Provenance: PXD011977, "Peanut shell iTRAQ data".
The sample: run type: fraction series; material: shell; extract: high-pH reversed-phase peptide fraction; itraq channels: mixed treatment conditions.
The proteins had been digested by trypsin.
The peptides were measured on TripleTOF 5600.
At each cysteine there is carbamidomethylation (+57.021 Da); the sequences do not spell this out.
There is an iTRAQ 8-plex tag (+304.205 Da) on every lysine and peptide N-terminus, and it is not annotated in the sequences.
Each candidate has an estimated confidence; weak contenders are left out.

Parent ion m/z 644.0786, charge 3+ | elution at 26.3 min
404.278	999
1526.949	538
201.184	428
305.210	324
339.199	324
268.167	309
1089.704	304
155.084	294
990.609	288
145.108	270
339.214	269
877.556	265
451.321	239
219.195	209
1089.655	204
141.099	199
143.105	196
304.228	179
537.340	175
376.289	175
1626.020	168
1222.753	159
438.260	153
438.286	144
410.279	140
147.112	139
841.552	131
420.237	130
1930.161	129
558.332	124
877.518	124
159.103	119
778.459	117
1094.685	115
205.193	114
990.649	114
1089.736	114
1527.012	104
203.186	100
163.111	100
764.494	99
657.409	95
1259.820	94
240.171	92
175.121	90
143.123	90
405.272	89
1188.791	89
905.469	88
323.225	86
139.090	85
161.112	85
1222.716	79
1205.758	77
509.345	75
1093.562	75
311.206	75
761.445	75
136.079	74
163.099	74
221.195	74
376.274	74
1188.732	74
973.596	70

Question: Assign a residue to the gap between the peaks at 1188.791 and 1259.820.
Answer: A difference of 71.029 is observed; it matches alanine (A), residue mass 71.037.

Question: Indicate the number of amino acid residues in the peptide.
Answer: A total of 13 residues.

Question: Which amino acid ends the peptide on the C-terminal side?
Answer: Lysine [K].

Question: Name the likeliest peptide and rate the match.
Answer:
- VPGLAVVIVGNRK [99%]

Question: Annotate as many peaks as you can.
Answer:
451.32 y1
877.56 y5
990.65 y6
1089.70 y7
1188.79 y8
1259.82 y9
1526.95 y12
404.28 b1
841.55 b6
761.45 y4-NH3
973.60 y6-NH3
376.29 a1
268.17 int. PGL
537.34 int. PGLAVV

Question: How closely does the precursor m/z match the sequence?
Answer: Error -10.8 ppm vs. calculated m/z 644.0856.